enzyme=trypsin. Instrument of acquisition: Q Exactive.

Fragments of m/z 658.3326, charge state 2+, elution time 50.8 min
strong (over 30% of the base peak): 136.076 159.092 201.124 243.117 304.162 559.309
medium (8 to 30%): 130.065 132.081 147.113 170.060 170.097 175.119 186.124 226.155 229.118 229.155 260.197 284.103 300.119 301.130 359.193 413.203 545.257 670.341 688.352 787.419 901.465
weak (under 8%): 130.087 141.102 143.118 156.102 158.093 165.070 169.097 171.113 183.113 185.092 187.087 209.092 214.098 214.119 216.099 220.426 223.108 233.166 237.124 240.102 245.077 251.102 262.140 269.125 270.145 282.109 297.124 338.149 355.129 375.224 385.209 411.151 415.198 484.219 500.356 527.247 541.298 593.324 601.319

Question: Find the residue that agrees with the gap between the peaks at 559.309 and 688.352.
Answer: The spacing comes out at 129.043. That corresponds to glutamate (E), residue mass 129.043.

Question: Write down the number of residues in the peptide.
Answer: Residue count: 11.

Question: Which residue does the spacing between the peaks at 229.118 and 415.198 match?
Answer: Taking the difference yields 186.080, in agreement with tryptophan (W), residue mass 186.079.

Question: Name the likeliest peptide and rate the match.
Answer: DIWNVEPSDLK
Probability correct: 0.99

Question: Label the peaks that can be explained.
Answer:
  159.092 Imm-W
  201.124 a2
  559.309 y5
  260.197 y2
  300.119 int. PSD
  147.113 y1
  301.130 int. WN
  670.341 y6-H2O
  901.465 y8
  688.352 y6
  787.419 y7
  186.124 int. NV-CO
  413.203 int. VEPS
  229.118 b2
  130.087 y1-NH3
  385.209 y7-H2O++
  541.298 y5-H2O
  214.119 int. NV
  375.224 y3
  415.198 b3
  185.092 int. PS
  282.109 int. PSD-H2O

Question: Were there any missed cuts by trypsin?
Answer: No, none.

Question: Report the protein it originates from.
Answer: Alpha-1,4 glucan phosphorylase (PYGL, A0A9L0TSV9), residues 824 to 834.

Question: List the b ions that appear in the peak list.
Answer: b2 and b3.

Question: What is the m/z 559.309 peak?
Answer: That's y5 at m/z 559.309, in other words the last 5 residues (PSDLK), charge 1+.